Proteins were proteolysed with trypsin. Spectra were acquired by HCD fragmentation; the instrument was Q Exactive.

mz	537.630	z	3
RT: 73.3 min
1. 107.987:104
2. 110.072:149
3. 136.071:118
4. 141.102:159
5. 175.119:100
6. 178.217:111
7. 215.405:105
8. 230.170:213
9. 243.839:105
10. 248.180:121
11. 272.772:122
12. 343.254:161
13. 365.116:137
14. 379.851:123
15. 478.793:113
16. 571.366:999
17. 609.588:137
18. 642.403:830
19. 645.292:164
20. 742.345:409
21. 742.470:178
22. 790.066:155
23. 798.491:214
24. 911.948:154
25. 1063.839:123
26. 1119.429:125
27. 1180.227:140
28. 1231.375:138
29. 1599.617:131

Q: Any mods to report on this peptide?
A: Yes, a TMT 6/10/11-plex tag on the N-terminus and methylthio (MMTS) blocking on C10.

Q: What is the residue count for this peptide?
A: The peptide is 13 residues long.

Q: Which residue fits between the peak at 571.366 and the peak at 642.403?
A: With a residue mass of 71.037, alanine (A) matches the gap of 71.037.

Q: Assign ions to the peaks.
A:
ion	m/z
y1 +R	175.119
y5	645.292
y6 +P	742.345
b1 +[TMT6plex]-L	343.254
b3 +LD	571.366
b4 +A	642.403
b6 +VG	798.491
imm. H	110.072
intact tag	230.170

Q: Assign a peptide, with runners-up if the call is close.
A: [TMT6plex]-LLDAVGAPAC[Methylthio]HLR 0.99

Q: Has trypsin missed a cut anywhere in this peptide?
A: Missed sites: 0.

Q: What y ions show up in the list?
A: y1, y5 and y6.

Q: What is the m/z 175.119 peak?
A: The annotation at m/z 175.119 is y1, which stands for the last residue (R), charge 1+.

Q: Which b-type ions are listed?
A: b1, b3, b4 and b6.